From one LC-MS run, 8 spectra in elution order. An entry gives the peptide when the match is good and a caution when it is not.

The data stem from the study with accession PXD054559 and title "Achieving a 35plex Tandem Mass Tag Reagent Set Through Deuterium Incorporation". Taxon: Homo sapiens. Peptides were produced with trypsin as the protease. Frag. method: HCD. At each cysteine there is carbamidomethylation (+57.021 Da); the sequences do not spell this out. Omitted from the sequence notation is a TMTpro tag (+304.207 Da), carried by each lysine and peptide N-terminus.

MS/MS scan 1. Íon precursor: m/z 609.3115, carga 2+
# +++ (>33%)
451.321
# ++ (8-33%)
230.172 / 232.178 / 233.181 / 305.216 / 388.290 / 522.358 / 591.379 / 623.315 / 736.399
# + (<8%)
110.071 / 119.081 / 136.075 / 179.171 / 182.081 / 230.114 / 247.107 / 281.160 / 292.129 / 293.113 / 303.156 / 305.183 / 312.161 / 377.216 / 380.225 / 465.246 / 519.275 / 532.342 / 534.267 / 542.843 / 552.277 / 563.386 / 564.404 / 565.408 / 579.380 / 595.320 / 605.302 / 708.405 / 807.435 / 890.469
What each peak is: 182.081 y1; 465.246 b1; 552.277 b2; 623.315 b3; 736.399 b4; 807.435 b5; 292.129 y2-H2O; 293.113 y2-NH3; 534.267 b2-H2O; 605.302 b3-H2O; 890.469 b6-H2O; 708.405 a4; 136.075 imm Y; 305.216 whole tag
Possible identities:
#1 CSALATQY (prob. 99%)
Calculated mass: 1216.6083 Da; Share of listed intensity explained: 31%; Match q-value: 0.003; From protein: MICOS complex subunit MIC19 (CHCHD3, Q9NX63); Residues: 204-211; Neutral mass: 1216.608 Da; Order not fixed by the main ion series: T6-Q7

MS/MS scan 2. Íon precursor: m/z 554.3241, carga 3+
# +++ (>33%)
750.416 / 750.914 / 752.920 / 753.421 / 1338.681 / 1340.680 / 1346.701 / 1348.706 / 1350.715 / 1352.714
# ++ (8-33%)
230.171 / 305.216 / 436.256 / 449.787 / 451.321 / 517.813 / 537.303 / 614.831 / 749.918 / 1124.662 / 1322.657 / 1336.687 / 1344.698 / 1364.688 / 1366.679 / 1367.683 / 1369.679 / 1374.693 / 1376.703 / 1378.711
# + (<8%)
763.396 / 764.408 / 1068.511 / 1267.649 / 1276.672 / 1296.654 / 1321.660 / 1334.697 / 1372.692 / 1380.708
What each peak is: no assignments
Possible identities: unknown
Neutral mass: 1659.950 Da

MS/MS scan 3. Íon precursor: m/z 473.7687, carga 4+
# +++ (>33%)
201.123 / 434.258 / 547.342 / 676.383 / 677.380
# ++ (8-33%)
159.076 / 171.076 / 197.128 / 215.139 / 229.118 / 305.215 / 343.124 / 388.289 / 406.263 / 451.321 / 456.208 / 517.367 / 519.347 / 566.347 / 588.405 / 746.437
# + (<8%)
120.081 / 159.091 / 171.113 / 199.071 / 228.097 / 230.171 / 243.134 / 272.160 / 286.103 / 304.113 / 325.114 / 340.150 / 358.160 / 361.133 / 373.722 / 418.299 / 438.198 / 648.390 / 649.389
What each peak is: 451.321 y1; 566.347 y2; 649.389 y3; 746.437 y4; 373.722 y4²⁺; 434.258 b1; 547.342 b2; 676.383 b3; 406.263 a1; 519.347 a2; 648.390 a3; 171.076 internal-T(-18.01)D-CO; 199.071 internal-T(-18.01)D; 201.123 internal-ID-CO; 215.139 internal-IE-CO; 229.118 internal-ID; 243.134 internal-IE; 340.150 internal-EID-H2O; 358.160 internal-EID; 305.215 whole tag
Possible identities:
#1 EIEIDIEPT(-18.01)DK (prob. 85%)
#2 something unlisted (prob. 15%)
Calculated mass: 1891.0436 Da; Share of listed intensity explained: 61%; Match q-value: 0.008; From protein: Ubiquitin-like protein NEDD8 (NEDD8, Q15843); Residues: 12-22; Neutral mass: 1891.046 Da; Order not fixed by the main ion series: I4-E7

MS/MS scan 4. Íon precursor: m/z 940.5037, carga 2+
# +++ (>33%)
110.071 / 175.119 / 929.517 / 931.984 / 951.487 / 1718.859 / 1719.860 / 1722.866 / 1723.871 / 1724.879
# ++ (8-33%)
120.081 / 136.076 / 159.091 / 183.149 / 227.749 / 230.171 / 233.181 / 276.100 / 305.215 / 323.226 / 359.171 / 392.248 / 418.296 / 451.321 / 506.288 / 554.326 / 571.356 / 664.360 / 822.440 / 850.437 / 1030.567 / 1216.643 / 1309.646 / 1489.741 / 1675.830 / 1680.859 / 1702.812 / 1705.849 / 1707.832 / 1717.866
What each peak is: 175.119 y1; 571.356 y5; 929.517 y8; 1030.567 y9; 1216.643 y10; 392.248 b1; 506.288 b2; 664.360 b4; 850.437 b5; 951.487 b6; 1309.646 b9; 554.326 y5-NH3; 822.440 a5; 931.984 parent-NH3²⁺; 359.171 internal-PFN; 120.081 imm F; 159.091 imm W; 305.215 whole tag
Possible identities:
#1 SNGTWTPFNPVTVR (prob. 99%)
Calculated mass: 1878.9913 Da; Share of listed intensity explained: 42%; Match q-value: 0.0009; From protein: Programmed cell death protein 6 (PDCD6, O75340); Residues: 53-66; Neutral mass: 1878.993 Da; Order not fixed by the main ion series: G3-T4, P7-N9, P10-V13

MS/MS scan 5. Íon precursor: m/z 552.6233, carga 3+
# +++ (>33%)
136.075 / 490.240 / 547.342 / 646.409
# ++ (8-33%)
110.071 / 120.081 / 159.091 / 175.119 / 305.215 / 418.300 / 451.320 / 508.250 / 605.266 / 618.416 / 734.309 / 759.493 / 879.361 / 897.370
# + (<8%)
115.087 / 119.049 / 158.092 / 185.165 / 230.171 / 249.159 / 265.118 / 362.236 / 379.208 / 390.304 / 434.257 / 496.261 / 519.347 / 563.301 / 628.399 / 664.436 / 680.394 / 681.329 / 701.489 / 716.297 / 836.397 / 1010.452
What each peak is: 175.119 y1; 379.208 y3; 508.250 y4; 605.266 y5; 734.309 y6; 897.370 y7; 1010.452 y8; 418.300 b1; 547.342 b2; 646.409 b3; 759.493 b4; 158.092 y1-NH3; 490.240 y4-H2O; 716.297 y6-H2O; 879.361 y7-H2O; 628.399 b3-H2O; 390.304 a1; 519.347 a2; 618.416 a3; 120.081 imm F; 136.075 imm Y; 305.215 whole tag
Possible identities:
#1 IEVLYED(-18.01)EGFR (prob. 40%)
#2 IEVLYEDE(-18.01)GFR (prob. 40%)
#3 IEVLYE(-18.01)DEGFR (prob. 5%)
From protein: 26S proteasome non-ATPase regulatory subunit 1 (PSMD1, Q99460); Residues: 45-55; Neutral mass: 1654.848 Da

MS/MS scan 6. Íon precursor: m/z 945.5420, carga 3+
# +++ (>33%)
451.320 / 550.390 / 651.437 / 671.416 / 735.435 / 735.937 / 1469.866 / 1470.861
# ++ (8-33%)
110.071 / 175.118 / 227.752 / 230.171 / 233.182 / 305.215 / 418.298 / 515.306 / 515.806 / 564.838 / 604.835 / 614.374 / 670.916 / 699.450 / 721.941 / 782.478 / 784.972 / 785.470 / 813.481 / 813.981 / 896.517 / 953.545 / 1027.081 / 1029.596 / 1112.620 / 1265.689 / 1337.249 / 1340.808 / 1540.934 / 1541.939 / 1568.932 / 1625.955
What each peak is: 451.320 y1; 550.390 y2; 651.437 y3; 782.478 y4; 896.517 y5; 953.545 y6; 604.835 y9²⁺; 1265.689 y10; 1029.596 b7; 515.306 b7²⁺; 564.838 b8²⁺; 614.374 b9²⁺; 670.916 b10²⁺; 1469.866 b11; 735.435 b11²⁺; 1568.932 b12; 784.972 b12²⁺; 1625.955 b13; 813.481 b13²⁺; 699.450 b4-NH3; 1540.934 a12; 305.215 whole tag; 515.806 b7²⁺ iso1; 671.416 b10²⁺ iso1; 735.937 b11²⁺ iso1; 785.470 b12²⁺ iso1; 813.981 b13²⁺ iso1; 1470.861 b11 iso1; 1541.939 a12 iso1
Possible identities:
#1 AALRPTDVVLEVGPGTGNMTVK isolated at M+1 (prob. 99%)
Calculated mass: 2832.6028 Da; Share of listed intensity explained: 84%; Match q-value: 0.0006; From protein: Dimethyladenosine transferase (DIMT1, Q9UNQ2); Residues: 52-73; Neutral mass: 2833.604 Da (M+1 peak); Order not fixed by the main ion series: A1-D7, P14-T16

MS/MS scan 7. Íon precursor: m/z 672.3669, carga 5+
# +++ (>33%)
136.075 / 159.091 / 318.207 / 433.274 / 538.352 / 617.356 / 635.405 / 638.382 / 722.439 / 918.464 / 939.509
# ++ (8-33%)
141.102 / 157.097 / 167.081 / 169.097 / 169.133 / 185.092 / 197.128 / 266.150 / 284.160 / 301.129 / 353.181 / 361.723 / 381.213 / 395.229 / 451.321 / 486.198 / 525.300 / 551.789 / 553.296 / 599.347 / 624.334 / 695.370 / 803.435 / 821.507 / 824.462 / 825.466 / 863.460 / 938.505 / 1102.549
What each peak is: 451.321 y1; 538.352 y2; 635.405 y3; 318.207 y3²⁺; 722.439 y4; 361.723 y4²⁺; 821.507 y5; 433.274 b1; 617.356 b3; 803.435 b4; 918.464 b5; 1102.549 b7; 599.347 b3-H2O; 141.102 internal-PA-CO; 157.097 internal-PS-CO; 167.081 internal-PS-H2O; 169.097 internal-PA; 169.133 internal-PV-CO; 185.092 internal-PS; 197.128 internal-PV; 266.150 internal-PAP; 284.160 internal-SPV; 353.181 internal-PAPS; 381.213 internal-PSPV; 395.229 internal-PSPL; 486.198 internal-PSWD; 553.296 internal-PSPLSA; 159.091 imm W
Possible identities:
#1 QPSWDPSPVSSTVPAPSPLSAAAVSPSK isolated at M+2 (prob. 90%)
Calculated mass: 3354.7957 Da; Share of listed intensity explained: 77%; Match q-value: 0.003; From protein: Reticulon-4 (RTN4, Q9NQC3); Residues: 105-132; Neutral mass: 3356.798 Da (M+2 peak); Order not fixed by the main ion series: P2-S3, P6-S7, P8-A23

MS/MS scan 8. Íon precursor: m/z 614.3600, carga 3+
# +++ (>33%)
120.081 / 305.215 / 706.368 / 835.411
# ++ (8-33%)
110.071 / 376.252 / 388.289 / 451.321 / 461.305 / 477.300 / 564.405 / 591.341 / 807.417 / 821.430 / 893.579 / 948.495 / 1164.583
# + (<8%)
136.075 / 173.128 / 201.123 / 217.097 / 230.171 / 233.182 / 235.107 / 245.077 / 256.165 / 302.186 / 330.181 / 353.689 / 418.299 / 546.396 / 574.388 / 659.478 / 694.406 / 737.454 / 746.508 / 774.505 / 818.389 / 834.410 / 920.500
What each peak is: 451.321 y1; 564.405 y2; 746.508 y4; 893.579 y5; 376.252 b1; 477.300 b2; 591.341 b3; 706.368 b4; 835.411 b5; 948.495 b6; 1164.583 b8; 546.396 y2-H2O; 659.478 y3-H2O; 818.389 b5-NH3; 807.417 a5; 920.500 a6; 217.097 internal-FS(-18.01); 245.077 internal-DE; 330.181 internal-IFS(-18.01); 120.081 imm F; 305.215 whole tag
Possible identities:
#1 ATNDEIFS(-18.01)ILK (prob. 80%)
#2 something unlisted (prob. 20%)
Neutral mass: 1840.058 Da